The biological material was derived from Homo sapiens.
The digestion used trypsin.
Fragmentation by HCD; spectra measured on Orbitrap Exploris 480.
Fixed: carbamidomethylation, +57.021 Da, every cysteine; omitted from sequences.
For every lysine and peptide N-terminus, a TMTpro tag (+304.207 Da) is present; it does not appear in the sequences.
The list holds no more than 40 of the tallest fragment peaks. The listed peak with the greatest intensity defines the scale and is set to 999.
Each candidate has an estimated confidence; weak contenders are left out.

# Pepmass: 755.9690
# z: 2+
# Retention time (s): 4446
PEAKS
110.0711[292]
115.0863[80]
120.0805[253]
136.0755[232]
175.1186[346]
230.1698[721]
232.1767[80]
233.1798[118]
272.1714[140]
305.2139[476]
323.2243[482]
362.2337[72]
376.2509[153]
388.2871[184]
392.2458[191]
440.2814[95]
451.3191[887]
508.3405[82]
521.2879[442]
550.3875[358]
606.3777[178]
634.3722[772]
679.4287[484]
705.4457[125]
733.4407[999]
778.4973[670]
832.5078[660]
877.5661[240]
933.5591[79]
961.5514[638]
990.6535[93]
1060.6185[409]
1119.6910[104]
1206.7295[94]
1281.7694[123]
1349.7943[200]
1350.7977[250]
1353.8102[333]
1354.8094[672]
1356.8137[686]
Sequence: SELVVEVK [99%]
Mods: only the fixed ones
Theoretical neutral mass: 1509.9263 Da
Precursor mass error: -1.9 ppm
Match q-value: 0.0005
Species: Homo sapiens
Neutral mass: 1509.923 Da
Order not fixed by the main ion series: none
Assignments: y1 451.3191, y2 550.3875, y3 679.4287, y4 778.4973, y5 877.5661, y6 990.6535, y7 1119.6910, b1 392.2458, b2 521.2879, b3 634.3722, b4 733.4407, b5 832.5078, b6 961.5514, b7 1060.6185, a3 606.3777, a4 705.4457, a6 933.5591, cleaved tag 305.2139